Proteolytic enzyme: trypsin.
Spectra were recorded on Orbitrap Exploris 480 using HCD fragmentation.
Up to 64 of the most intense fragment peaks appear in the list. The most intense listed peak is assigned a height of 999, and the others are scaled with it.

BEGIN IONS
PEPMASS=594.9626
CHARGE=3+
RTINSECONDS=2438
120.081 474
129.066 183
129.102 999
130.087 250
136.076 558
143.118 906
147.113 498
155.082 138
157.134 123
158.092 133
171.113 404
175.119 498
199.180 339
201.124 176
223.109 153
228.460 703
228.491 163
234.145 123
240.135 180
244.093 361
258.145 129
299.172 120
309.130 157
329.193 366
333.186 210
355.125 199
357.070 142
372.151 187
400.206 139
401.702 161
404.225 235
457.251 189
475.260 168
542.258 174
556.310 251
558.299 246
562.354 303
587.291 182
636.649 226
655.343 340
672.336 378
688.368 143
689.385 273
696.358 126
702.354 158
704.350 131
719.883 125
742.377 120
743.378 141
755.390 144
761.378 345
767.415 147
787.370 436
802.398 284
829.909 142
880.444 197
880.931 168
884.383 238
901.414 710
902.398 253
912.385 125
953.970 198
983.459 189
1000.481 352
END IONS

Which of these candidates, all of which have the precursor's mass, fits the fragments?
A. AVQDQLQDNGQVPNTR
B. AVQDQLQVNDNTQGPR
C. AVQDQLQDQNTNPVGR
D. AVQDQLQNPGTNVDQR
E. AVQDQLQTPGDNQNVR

AVQDQLQVNDNTQGPR, option B. Matched ions (b and y): 6 for A, 12 for B, 6 for C, 6 for D and 6 for E.

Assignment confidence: 0.99
Identified fragments: 175.119 [y1]; 329.193 [y3]; 457.251 [y4]; 558.299 [y5]; 672.336 [y6]; 787.370 [y7]; 901.414 [y8]; 1000.481 [y9]; 171.113 [b2]; 299.172 [b3]; 542.258 [b5]; 655.343 [b6]; 158.092 [y1-NH3]; 884.383 [y8-NH3]; 983.459 [y9-NH3]; 143.118 [a2]; 372.151 [internal QDQ]